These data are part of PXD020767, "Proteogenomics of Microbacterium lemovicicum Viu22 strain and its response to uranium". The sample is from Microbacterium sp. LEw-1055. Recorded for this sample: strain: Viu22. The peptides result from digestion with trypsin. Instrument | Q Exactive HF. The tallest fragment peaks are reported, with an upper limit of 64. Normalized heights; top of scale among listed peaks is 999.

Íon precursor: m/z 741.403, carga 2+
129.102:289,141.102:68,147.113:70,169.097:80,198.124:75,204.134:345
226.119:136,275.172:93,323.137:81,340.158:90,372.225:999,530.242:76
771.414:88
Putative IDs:
  NPQTGEEIKIPAGK, probability 0.90
Formula: C64H108N18O22
Bonds covered: 5 of 13
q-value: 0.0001
Measured neutral mass: 1480.791 Da
Order not shown by the fragments: N1-Q3, T4-I10
Fragment assignments:
y1	147.113
y2	204.134
y3	275.172
y4	372.225
b3	340.158
y1-H2O	129.102
b3-NH3	323.137
int. PA-CO	141.102
int. PA	169.097
int. PQ-CO	198.124
int. PQ	226.119